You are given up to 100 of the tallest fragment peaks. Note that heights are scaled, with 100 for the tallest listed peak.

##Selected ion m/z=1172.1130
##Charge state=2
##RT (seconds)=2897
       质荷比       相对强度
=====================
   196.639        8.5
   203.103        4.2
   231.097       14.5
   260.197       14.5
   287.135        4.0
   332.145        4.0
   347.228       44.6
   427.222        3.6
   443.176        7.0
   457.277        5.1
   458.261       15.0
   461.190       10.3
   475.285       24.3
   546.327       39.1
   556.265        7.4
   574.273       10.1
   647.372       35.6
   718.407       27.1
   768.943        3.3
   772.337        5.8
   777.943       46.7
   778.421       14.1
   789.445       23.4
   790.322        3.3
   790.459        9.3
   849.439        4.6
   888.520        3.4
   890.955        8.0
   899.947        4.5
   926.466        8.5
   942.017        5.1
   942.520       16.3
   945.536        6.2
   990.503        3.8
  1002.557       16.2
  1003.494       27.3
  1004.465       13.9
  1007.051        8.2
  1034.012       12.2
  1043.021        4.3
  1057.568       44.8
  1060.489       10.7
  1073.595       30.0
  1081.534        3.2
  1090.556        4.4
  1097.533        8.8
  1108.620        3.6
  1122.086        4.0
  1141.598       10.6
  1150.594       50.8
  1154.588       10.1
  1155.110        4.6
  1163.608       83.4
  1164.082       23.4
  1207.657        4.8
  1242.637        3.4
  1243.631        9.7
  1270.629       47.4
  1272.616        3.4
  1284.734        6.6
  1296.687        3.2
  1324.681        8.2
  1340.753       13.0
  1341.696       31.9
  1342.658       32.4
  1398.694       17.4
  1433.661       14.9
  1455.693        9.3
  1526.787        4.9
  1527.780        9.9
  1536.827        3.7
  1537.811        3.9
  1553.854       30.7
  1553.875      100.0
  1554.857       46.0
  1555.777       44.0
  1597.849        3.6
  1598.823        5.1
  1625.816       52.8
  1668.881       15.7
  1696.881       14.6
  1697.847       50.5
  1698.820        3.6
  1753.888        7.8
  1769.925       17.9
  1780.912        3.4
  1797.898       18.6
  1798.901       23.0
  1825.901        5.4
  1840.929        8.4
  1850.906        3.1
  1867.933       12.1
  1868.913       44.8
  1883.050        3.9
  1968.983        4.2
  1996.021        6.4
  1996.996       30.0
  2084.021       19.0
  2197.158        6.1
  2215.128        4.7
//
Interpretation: TETELTDGRGPIAGGVAATAQSLK (secure)
Modifications: none; Chemical formula: C98H167N29O37; Monoisotopic mass: 2342.2078 Da; Precursor error: +1.6 ppm; Intensity explained: 54%; Bonds covered: 19 of 23; Protein match: SMP domain-containing protein (SMACR_03184, A0A8S9A5M4); Residues: 36-59
Identified fragments: 1553.875 y17; 1163.608 p-NH3²⁺; 1625.816 b17; 1270.629 b12; 1868.913 b20; 347.228 y3; 546.327 y5; 647.372 y6; 1996.996 b21; 1073.595 y12; 718.407 y7; 475.285 y4; 789.445 y8; 1798.901 b19 iso1; 2084.021 b22; 1797.898 b19; 1398.694 b14; 1002.557 y11; 1668.881 y18; 458.261 y4-NH3; 260.197 y2; 231.097 b2; 1340.753 y15; 1034.012 b22-NH3²⁺; 1060.489 b10; 461.190 b4; 574.273 b5; 1455.693 b15; 926.466 b20-NH3²⁺; 1840.929 a20; 556.265 b5-H2O; 443.176 b4-H2O; 945.536 y10; 772.337 b7-H2O; 942.017 y20²⁺; 457.277 y4-H2O; 1090.556 b23-NH3²⁺; 203.103 a2; 332.145 b3; 287.135 internal AQS; 1883.050 y20; 888.520 y9; 1242.637 a12; 1850.906 b20-H2O

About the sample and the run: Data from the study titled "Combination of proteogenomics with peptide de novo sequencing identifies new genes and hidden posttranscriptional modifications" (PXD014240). Source species: Sordaria macrospora. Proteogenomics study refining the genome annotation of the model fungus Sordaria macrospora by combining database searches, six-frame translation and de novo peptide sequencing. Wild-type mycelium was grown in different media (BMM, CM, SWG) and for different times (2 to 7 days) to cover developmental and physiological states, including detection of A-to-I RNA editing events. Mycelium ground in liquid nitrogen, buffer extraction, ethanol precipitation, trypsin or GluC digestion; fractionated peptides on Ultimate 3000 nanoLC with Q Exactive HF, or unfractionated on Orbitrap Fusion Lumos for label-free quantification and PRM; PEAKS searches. Enzyme used for proteolysis: trypsin.